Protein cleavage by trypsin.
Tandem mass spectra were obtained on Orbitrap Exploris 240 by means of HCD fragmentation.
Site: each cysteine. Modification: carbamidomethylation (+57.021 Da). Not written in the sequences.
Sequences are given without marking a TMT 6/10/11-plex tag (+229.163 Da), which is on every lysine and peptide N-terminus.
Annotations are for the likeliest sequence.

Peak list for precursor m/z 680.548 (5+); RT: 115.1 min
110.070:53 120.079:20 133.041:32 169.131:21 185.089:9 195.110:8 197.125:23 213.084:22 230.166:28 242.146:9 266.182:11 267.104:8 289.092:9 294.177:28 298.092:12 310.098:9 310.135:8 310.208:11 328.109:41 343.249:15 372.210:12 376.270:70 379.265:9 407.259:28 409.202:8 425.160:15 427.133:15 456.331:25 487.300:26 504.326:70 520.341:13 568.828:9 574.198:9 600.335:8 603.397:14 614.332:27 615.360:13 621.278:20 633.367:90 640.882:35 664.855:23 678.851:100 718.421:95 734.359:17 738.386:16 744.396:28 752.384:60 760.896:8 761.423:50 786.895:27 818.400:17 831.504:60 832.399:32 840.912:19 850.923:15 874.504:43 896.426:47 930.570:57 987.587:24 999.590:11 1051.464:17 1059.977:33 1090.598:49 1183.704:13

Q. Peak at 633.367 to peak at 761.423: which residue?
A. The gap equals 128.056 and corresponds to glutamine (Q), which has a residue mass of 128.059.

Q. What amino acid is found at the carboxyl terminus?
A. K, lysine.

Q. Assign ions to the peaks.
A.
* 376.270 = y1
* 504.326 = y2
* 633.367 = y3
* 761.423 = y4
* 874.504 = y5
* 987.587 = y6
* 1183.704 = y8
* 640.882 = y9++
* 343.249 = b1
* 456.331 = b2
* 603.397 = b3
* 718.421 = b4
* 831.504 = b5
* 930.570 = b6
* 1090.598 = b7
* 614.332 = b8++
* 678.851 = b9++
* 752.384 = b10++
* 832.399 = b11++
* 896.426 = b12++
* 1059.977 = b15++
* 487.300 = y2-NH3
* 615.360 = y3-H2O
* 744.396 = y4-NH3
* 372.210 = y4-H2O++
* 1051.464 = b15-NH3++
* 169.131 = internal PV-CO
* 185.089 = internal PD-CO
* 195.110 = internal PP
* 197.125 = internal PV
* 213.084 = internal PD
* 242.146 = internal LQ
* 267.104 = internal HE
* 289.092 = internal CQ
* 294.177 = internal PPV
* 298.092 = internal CH
* 310.135 = internal DPP
* 310.208 = internal PVI
* 328.109 = internal PDD
* 407.259 = internal PPVI
* 409.202 = internal DPPV
* 425.160 = internal PDDP
* 427.133 = internal CHE
* 520.341 = internal PPVIL
* 574.198 = internal CHEF
* 621.278 = internal PDDPPV
* 110.070 = imm H
* 120.079 = imm F
* 133.041 = imm C(cam)
* 230.166 = whole tag

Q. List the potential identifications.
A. {"LLFDLVCHEFCQPDDPPVILQEQK": 0.99}

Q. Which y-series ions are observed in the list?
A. y1, y2, y3, y4, y5, y6, y8 and y9.

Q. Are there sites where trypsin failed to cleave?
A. No missed cleavages.

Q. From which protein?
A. Protein SAAL1 (Saal1, Q9D2C2), residues 297 to 320.

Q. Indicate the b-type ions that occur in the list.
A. b1, b2, b3, b4, b5, b6, b7, b8, b9, b10, b11, b12 and b15.